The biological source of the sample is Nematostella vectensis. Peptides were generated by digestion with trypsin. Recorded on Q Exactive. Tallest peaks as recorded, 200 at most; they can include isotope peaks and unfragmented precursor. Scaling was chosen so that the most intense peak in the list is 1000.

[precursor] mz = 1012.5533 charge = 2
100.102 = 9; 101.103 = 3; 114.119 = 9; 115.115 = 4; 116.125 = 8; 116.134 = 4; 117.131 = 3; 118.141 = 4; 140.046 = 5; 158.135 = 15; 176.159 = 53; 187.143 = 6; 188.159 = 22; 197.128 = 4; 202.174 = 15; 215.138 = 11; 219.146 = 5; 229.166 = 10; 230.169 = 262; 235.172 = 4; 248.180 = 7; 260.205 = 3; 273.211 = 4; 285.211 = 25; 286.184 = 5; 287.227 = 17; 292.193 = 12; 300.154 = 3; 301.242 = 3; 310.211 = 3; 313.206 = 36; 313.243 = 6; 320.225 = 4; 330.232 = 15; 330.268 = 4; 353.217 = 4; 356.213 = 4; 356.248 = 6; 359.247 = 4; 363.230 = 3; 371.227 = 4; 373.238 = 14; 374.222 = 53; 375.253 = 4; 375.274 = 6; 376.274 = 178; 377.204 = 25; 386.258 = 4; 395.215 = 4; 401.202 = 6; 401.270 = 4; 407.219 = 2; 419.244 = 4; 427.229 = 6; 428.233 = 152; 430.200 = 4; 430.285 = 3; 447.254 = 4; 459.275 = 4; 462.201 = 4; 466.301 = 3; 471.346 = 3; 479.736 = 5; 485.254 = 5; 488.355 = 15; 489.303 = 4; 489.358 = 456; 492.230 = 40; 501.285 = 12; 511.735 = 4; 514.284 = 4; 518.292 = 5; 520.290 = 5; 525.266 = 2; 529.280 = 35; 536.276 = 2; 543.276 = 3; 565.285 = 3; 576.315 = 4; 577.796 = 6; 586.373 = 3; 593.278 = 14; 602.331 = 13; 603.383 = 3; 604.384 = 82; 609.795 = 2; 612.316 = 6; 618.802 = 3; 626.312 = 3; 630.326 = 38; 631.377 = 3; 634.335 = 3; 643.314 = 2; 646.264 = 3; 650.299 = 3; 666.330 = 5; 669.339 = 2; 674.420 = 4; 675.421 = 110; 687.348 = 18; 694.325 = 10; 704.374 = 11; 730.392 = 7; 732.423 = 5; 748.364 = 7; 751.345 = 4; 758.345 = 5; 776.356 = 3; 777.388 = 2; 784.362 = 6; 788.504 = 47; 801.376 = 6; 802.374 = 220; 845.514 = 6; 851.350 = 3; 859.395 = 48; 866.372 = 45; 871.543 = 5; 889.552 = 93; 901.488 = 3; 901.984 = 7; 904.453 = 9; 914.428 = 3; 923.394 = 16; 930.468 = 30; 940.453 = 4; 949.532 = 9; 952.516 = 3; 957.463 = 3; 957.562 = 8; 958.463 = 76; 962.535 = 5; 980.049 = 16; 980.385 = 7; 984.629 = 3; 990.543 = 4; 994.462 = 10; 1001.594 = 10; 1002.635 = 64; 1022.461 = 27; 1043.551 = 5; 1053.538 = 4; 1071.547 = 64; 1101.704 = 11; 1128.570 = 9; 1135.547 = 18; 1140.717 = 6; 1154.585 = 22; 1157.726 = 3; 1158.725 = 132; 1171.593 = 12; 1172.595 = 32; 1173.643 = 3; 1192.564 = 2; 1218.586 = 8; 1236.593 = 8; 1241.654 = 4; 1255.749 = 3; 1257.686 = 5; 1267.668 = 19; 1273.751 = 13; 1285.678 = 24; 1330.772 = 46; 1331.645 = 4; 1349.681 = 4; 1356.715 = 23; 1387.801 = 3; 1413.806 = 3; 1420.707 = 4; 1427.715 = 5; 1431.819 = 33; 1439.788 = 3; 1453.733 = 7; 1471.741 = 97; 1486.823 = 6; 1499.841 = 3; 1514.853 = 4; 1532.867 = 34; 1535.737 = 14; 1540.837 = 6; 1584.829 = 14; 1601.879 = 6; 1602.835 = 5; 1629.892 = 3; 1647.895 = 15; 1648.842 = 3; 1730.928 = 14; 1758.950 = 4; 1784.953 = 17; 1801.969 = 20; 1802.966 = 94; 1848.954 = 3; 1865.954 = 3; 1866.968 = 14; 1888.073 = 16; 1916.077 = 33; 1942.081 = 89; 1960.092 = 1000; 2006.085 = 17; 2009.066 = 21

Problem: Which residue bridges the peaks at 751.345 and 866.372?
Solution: Subtraction gives 115.027, which matches the residue mass of aspartate (D) (115.027).

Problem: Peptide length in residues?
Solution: 15 residues long.

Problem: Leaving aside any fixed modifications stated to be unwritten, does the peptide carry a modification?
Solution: Yes. Modification(s): a TMT 6/10/11-plex tag on the N-terminus, oxidation on M1 and a TMT 6/10/11-plex tag on K15.

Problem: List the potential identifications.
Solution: [+229.1629]-M[+15.9949]DTTGDGVITIADLK[+229.1629] [confident]

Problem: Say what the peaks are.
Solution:
m/z 376.274: y1 +K[+229.1629]
m/z 489.358: y2 +L
m/z 604.384: y3 +D
m/z 675.421: y4 +A
m/z 788.504: y5 +I
m/z 889.552: y6 +T
m/z 1002.635: y7 +I
m/z 1101.704: y8 +V
m/z 1158.725: y9 +G
m/z 1273.751: y10 +D
m/z 1330.772: y11 +G
m/z 1431.819: y12 +T
m/z 1532.867: y13 +T
m/z 1647.895: y14 +D
m/z 377.204: b1 +[+229.1629]-M[+15.9949]
m/z 492.230: b2 +D
m/z 593.278: b3 +T
m/z 694.325: b4 +T
m/z 751.345: b5 +G
m/z 866.372: b6 +D
m/z 923.394: b7 +G
m/z 1022.461: b8 +V
m/z 1135.547: b9 +I
m/z 1236.593: b10 +T
m/z 1349.681: b11 +I
m/z 1420.707: b12 +A
m/z 1535.737: b13 +D
m/z 359.247: y1-NH3
m/z 471.346: y2-H2O
m/z 586.373: y3-H2O
m/z 871.543: y6-H2O
m/z 984.629: y7-H2O
m/z 1140.717: y9-H2O
m/z 1255.749: y10-H2O
m/z 1413.806: y12-H2O
m/z 1514.853: y13-H2O
m/z 1629.892: y14-H2O
m/z 428.233: b2-CH4SO
m/z 529.280: b3-CH4SO
m/z 630.326: b4-CH4SO
m/z 687.348: b5-CH4SO
m/z 802.374: b6-CH4SO
m/z 859.395: b7-CH4SO
m/z 958.463: b8-CH4SO
m/z 1071.547: b9-CH4SO
m/z 1172.595: b10-CH4SO
m/z 1218.586: b10-H2O
m/z 1285.678: b11-CH4SO
m/z 1356.715: b12-CH4SO
m/z 1471.741: b13-CH4SO
m/z 1584.829: b14-CH4SO
m/z 565.285: a3
m/z 666.330: a4
m/z 994.462: a8
m/z 300.154: int(IAD)
m/z 371.227: int(GVIT)
m/z 401.202: int(TIAD)
m/z 230.169: whole tag

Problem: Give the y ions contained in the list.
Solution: y1, y2, y3, y4, y5, y6, y7, y8, y9, y10, y11, y12, y13 and y14.

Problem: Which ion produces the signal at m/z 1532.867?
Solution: The peak at m/z 1532.867 belongs to y13, i.e. the last 13 residues (TTGDGVITIADLK), charge 1+.

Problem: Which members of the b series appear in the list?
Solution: b1, b2, b3, b4, b5, b6, b7, b8, b9, b10, b11, b12 and b13.

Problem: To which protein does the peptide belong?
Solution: EF-hand domain-containing protein (NEMVEDRAFT_v1g131227, A7STK5), residues 124 to 138 (shared; other genes: 1).